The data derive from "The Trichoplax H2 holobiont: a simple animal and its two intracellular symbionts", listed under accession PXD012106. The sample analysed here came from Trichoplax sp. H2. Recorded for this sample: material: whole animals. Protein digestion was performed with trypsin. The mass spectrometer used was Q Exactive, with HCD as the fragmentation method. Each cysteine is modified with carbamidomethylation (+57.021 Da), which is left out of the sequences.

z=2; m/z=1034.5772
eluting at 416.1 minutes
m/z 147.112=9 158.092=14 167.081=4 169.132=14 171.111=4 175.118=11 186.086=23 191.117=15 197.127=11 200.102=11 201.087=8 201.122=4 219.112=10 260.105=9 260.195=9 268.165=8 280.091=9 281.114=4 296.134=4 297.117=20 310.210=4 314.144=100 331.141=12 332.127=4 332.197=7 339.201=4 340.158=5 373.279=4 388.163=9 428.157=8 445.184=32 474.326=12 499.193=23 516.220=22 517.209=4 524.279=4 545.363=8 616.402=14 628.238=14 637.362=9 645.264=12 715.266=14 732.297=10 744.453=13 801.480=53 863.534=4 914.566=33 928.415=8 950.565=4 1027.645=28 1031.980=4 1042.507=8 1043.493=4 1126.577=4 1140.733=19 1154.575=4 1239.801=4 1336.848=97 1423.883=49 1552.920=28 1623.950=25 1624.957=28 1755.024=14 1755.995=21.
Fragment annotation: [(147.112, "y1"), (260.195, "y2"), (373.279, "y3"), (474.326, "y4"), (545.363, "y5"), (616.402, "y6"), (744.453, "y8"), (801.480, "y9"), (914.566, "y10"), (1027.645, "y11"), (1140.733, "y12"), (1239.801, "y13"), (1336.848, "y14"), (1423.883, "y15"), (1552.920, "y16"), (1623.950, "y17"), (186.086, "b2"), (314.144, "b3"), (445.184, "b4"), (516.220, "b5"), (645.264, "b6"), (732.297, "b7"), (928.415, "b9"), (1154.575, "b11"), (296.134, "b3-H2O"), (297.117, "b3-NH3"), (428.157, "b4-NH3"), (499.193, "b5-NH3"), (628.238, "b6-NH3"), (715.266, "b7-NH3"), (158.092, "a2"), (169.132, "PV-CO internal"), (171.111, "IG internal"), (197.127, "PV internal"), (200.102, "AQ internal"), (201.087, "AE internal"), (260.105, "QM internal"), (310.210, "PVL internal"), (331.141, "AQM internal"), (332.127, "MAE internal"), (1624.957, "y17 iso1")]
Candidate peptides:
#1 NAQMAESPVLLIGGAAATLLK, very strong
PTMs: none
Elemental formula: C91H158N24O28S
Mass error: +0.0 ppm
Residues the ladder does not order: N1-A2, G14-A15